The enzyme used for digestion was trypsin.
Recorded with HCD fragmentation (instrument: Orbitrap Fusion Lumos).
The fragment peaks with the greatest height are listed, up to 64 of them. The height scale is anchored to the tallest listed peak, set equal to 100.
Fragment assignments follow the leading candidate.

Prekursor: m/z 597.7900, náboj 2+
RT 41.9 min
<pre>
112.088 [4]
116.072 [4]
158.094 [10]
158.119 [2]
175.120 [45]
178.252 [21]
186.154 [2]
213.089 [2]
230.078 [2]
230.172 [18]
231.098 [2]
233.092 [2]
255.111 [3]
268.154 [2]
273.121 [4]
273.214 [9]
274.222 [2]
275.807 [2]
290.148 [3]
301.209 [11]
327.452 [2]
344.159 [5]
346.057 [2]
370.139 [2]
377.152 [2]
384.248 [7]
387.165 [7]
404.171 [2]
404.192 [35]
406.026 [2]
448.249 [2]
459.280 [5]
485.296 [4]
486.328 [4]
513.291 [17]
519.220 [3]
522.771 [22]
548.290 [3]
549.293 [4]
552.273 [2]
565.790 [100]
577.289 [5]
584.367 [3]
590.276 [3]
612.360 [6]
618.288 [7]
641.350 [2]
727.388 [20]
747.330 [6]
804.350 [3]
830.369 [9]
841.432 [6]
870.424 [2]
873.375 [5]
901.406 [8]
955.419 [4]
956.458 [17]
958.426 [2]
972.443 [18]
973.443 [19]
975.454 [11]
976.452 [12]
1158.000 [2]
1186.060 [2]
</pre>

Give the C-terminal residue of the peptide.
Arginine, i.e. R.

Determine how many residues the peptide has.
The peptide is 8 residues long.

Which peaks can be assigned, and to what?
112.088 → immonium R-NH3
158.094 → y1-NH3+
175.120 → y1+
230.172 → cleaved tag
273.121 → y2-NH3+
273.214 → a1+
290.148 → y2+
301.209 → b1+
384.248 → b2-CH4SO+
387.165 → y3-NH3+
404.192 → y3+
448.249 → b2+
513.291 → b3-CH4SO+
519.220 → y4+
549.293 → a3+
565.790 → parent-CH4SO++
577.289 → b3+
612.360 → b4-CH4SO+
618.288 → y5+
727.388 → b5-CH4SO+
747.330 → y6+
830.369 → y7-CH4SO+
841.432 → b6-CH4SO+
956.458 → b7-CH4SO+

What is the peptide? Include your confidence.
* [TMT6plex]-AM[Oxidation]EVDNDR (high)

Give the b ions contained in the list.
b1, b2 and b3.